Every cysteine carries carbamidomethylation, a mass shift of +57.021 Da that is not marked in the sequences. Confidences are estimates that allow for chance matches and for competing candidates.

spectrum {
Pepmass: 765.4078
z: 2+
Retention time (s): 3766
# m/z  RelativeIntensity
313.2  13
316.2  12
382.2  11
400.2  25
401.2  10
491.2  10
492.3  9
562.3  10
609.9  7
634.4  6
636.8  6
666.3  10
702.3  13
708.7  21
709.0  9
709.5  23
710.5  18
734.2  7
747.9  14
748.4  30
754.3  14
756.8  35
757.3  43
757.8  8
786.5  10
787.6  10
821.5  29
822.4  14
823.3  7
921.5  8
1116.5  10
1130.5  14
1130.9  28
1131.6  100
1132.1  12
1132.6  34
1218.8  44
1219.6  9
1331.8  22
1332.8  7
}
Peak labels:
| m/z | ion |
|---|---|
| 491.2 | y5+ |
| 562.3 | y6+ +A |
| 734.2 | y8+ +TA |
| 821.5 | y9+ +S |
| 1130.5 | y12+ +PLV |
| 666.3 | y14++ +LS |
| 313.2 | b3+ +AQL |
| 400.2 | b4+ +S |
| 709.5 | b7+ +PLV |
| 316.2 | y3-NH3+ |
| 382.2 | b4-H2O+ |
| 756.8 | parent-H2O++ |
| 757.3 | parent-NH3++ |
| 822.4 | y9+ iso1 |
Interpretation: AQLSPLVSTAAGTGEK - near certain
Mods: none; Precursor error: -5.6 ppm; From protein: CCR4-NOT transcription complex subunit 10 (AB1Y20_020753, A0AB34JYC3); Residues: 398-413; Organism: Prymnesium parvum; Observed mass: 1528.801 Da; Order not fixed by the main ion series: A1-Q2, P5-V7, T9-A10, G12-K16

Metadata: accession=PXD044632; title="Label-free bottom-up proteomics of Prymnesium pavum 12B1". The specimen is from Prymnesium parvum. Bottom-up label-free proteomics of the haptophyte alga Prymnesium parvum strain 12B1, aimed at finding tryptic peptides that confirm expression of the putative giant PKZILLA polyketide synthase proteins. One cell pellet was digested and injected three times as technical replicates. Proteins were digested with trypsin. Fragmentation was carried out by CID, with Orbitrap Fusion as the instrument. The fragment scans are low resolution (about ±0.5 m/z).